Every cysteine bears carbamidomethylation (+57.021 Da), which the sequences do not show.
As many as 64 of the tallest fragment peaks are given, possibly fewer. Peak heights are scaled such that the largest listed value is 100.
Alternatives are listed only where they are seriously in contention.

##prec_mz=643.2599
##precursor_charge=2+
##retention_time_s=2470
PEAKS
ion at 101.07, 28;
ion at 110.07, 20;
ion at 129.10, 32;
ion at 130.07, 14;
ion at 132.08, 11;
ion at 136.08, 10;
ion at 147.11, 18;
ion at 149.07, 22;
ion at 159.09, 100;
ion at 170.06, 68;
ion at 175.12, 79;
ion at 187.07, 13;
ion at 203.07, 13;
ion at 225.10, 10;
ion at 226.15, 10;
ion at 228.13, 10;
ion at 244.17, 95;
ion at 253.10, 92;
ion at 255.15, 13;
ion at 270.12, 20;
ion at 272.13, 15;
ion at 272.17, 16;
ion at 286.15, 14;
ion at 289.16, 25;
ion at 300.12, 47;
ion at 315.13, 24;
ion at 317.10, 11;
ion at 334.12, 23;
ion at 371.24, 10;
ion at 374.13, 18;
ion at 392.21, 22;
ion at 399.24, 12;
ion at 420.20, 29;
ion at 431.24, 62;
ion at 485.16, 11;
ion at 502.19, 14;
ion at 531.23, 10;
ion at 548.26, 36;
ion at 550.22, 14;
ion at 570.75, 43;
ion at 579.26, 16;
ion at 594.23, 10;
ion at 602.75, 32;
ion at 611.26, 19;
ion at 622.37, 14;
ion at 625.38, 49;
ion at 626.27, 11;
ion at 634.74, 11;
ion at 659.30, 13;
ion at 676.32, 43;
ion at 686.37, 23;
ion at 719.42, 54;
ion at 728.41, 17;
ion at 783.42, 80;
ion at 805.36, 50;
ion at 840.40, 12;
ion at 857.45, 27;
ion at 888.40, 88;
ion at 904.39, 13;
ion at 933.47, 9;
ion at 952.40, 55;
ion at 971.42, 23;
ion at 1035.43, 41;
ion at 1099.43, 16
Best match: WM(+15.99)M(+15.99)EQQMNR (confident, 99%)
PTMs: oxidation on M2 and oxidation on M3
Molecular formula: C51H80N16O17S3
Explained intensity: 38%
Backbone bonds with an ion: 8 of 8
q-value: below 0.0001
Protein match: Dimethylaniline monooxygenase [N-oxide-forming] 2 (Fmo2, Q8K2I3)
Species: Mus musculus
Residues whose order the peaks leave open: none
Labelled peaks:
159.09,W immonium
888.40,y7-CH4SO
175.12,y1
952.40,y7
805.36,y6
676.32,y5
1035.43,y8-CH4SO
548.26,y4
420.20,y3
101.07,Q immonium
289.16,y2
334.12,b2
270.12,b2-CH4SO
611.26,p-CH4SO^2
1099.43,y8
550.22,y8^2
659.30,y5-NH3
634.74,p-NH3^2
531.23,y4-NH3
Looks chimeric with: DSGNQPPAM(+15.99)VPR/2 at m/z 642.80, with b2 203.07, y2 272.17, y3 371.24, b4 374.13, b5 502.19, y6 686.37, y7 783.42

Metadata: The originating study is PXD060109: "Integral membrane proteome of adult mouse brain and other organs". The sample was prepared from Mus musculus. Digestion: trypsin.